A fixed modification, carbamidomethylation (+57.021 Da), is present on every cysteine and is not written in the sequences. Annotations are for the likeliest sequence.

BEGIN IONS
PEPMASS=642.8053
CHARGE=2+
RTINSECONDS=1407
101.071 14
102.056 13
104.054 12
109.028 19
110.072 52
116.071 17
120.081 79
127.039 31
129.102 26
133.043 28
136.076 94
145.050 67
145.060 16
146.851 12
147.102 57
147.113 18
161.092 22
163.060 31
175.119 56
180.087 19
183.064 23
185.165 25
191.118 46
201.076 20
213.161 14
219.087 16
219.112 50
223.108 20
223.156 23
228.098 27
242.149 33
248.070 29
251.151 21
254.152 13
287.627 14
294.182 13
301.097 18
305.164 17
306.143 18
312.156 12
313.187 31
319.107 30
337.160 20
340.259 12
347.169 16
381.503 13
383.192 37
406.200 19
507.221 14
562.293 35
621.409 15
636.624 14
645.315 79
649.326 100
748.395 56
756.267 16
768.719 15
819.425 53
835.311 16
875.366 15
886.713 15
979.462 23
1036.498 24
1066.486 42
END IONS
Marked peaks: 120.081 imm F, 133.043 imm C(cam), 175.119 y1, 191.118 a2, 219.112 b2, 301.097 internal ASC-H2O, 306.143 b3, 319.107 internal ASC, 406.200 y4, 562.293 y6, 649.326 y7, 748.395 y8, 819.425 y9, 979.462 y10, 1066.486 y11
Sequence: FASCAVSGVSSGR
Match confidence: 99%
Modifications: only the fixed ones; Elemental formula: C52H85N17O19S; Monoisotopic mass: 1283.5928 Da; Backbone bonds with an ion: 8 of 12; Precursor neutral mass: 1283.596 Da; Residues whose order the peaks leave open: F1-A2, G8-V9, S10-G12

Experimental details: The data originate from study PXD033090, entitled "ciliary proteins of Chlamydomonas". The sample was prepared from Chlamydomonas reinhardtii. Conditions of this sample: strain: 21gr (CC-1690, mt+); genotype: wild type; material: cilia. Cleaved with trypsin. Fragmentation by HCD; spectra measured on Q Exactive HF.